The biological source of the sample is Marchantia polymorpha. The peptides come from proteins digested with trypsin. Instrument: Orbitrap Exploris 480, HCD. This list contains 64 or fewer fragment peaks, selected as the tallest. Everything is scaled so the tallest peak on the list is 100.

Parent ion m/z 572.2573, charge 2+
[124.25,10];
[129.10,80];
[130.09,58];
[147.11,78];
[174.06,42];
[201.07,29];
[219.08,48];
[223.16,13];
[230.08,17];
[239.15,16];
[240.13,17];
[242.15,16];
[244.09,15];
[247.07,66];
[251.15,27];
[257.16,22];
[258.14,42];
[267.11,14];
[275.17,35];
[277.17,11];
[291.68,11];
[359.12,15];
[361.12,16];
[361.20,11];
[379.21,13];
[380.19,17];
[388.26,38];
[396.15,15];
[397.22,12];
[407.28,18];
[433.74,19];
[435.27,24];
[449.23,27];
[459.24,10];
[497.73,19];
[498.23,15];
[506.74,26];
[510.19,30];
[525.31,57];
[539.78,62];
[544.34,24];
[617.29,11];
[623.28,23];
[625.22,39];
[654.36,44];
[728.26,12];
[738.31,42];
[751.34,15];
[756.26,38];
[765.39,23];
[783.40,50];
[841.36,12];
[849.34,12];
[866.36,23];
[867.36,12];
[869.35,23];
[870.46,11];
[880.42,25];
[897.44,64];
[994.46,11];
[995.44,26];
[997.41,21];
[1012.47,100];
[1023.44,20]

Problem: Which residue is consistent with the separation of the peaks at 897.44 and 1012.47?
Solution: The gap equals 115.03 and corresponds to aspartate (D), which has a residue mass of 115.03.

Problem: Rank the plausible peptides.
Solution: MDNEEHLQK [secure]

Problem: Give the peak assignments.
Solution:
129.10: y1-H2O
130.09: y1-NH3
147.11: y1
219.08: a2
223.16: internal-HL-CO
230.08: internal-DN
242.15: internal-LQ
244.09: internal-NE
247.07: b2
251.15: internal-HL
257.16: y2-H2O
258.14: y2-NH3
267.11: internal-EH
275.17: y2
359.12: internal-DNE
361.12: b3
379.21: internal-HLQ
380.19: internal-EHL
388.26: y3
396.15: internal-EEH
449.23: y7++
497.73: y8-H2O++
498.23: y8-NH3++
506.74: y8++
510.19: internal-NEEH
525.31: y4
654.36: y5
728.26: a6
756.26: b6
765.39: y6-H2O
783.40: y6
869.35: b7
880.42: y7-NH3
897.44: y7
994.46: y8-H2O
995.44: y8-NH3
997.41: b8
1012.47: y8

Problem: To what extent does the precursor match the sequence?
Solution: Calculation gives m/z 572.2586, hence an error of -2.3 ppm.